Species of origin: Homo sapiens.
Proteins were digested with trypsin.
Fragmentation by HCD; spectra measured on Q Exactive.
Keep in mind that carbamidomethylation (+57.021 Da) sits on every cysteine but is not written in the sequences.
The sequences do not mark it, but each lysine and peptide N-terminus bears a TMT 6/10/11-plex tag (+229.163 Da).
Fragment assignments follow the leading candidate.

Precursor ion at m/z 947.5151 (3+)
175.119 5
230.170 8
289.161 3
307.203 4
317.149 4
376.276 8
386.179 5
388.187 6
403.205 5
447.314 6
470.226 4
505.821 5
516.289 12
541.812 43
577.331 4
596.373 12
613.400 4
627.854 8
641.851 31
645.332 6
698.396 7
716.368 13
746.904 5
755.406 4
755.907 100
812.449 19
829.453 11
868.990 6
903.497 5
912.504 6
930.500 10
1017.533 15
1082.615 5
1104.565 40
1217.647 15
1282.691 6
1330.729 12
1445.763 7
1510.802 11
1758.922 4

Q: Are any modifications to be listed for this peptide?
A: No modifications to list.

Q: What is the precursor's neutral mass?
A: That works out to 2839.523 Da: (m/z − 1.00728) × 3.

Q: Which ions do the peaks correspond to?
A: y1 at 175.119 | cleaved tag at 230.170 | y3 at 289.161 | b4++ at 307.203 | y4-NH3 at 386.179 | y4 at 403.205 | int. PGSLD at 470.226 | y5 at 516.289 | b9++ at 541.812 | b10++ at 577.331 | b4-NH3 at 596.373 | b4 at 613.400 | b11++ at 641.851 | y6 at 645.332 | b12++ at 698.396 | y7 at 716.368 | b13-H2O++ at 746.904 | b13++ at 755.907 | b14++ at 812.449 | y8 at 829.453 | b15++ at 868.990 | b16-H2O++ at 903.497 | b16++ at 912.504 | y9 at 930.500 | y10 at 1017.533 | b9 at 1082.615 | y11 at 1104.565 | y12 at 1217.647 | b11 at 1282.691 | y13 at 1330.729 | y14 at 1445.763 | b13 at 1510.802 | y17 at 1758.922

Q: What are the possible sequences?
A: GGLRPGSLDAEIDLLSSTLAELNGGR (almost certain)